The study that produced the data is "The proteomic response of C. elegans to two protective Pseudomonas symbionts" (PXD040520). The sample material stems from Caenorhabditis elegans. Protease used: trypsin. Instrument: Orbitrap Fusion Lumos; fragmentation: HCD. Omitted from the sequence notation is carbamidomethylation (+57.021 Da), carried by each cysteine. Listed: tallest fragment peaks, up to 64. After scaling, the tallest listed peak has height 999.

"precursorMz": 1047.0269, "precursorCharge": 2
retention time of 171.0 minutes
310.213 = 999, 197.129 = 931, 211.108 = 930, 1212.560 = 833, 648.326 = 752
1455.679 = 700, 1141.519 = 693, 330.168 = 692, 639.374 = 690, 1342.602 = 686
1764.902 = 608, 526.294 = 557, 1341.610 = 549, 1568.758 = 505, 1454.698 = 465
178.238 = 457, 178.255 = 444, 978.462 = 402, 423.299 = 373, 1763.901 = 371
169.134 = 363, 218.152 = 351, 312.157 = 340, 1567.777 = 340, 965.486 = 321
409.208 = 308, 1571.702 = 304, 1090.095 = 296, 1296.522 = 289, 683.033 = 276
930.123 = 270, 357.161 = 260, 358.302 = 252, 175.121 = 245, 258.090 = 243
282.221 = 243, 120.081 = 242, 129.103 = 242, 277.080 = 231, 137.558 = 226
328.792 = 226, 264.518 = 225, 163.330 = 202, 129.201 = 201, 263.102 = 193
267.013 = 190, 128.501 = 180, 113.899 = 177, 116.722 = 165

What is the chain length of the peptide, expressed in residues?
Its length is 19 residues.

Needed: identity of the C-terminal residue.
Residue: lysine (K).

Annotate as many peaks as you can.
y2 at 218.152; y6 at 648.326; y9 at 978.462; y10 at 1141.519; y11 at 1212.560; y12 at 1341.610; y13 at 1454.698; y14 at 1567.777; y16 at 1763.901; b3 at 330.168; b5 at 526.294; b6 at 639.374; y1-H2O at 129.103; b2-H2O at 211.108; b3-H2O at 312.157; b4-H2O at 409.208; int(PV-CO) at 169.134; int(PV) at 197.129; int(PVI) at 310.213; int(PVIL) at 423.299; y12 iso1 at 1342.602; y16 iso1 at 1764.902

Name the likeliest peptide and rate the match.
[+42.0106]-SVTPVILEAYCAVSDEVAK
ID confidence: 0.99

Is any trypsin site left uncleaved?
Zero missed sites.

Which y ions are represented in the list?
y2, y6, y9, y10, y11, y12, y13, y14 and y16.

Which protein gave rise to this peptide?
Rab3 GTPase-activating protein regulatory subunit (rbg-2, Q22670), residues 2 to 20.

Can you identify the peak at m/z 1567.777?
m/z 1567.777 represents y14, namely the last 14 residues (ILEAYCAVSDEVAK), charge 1+.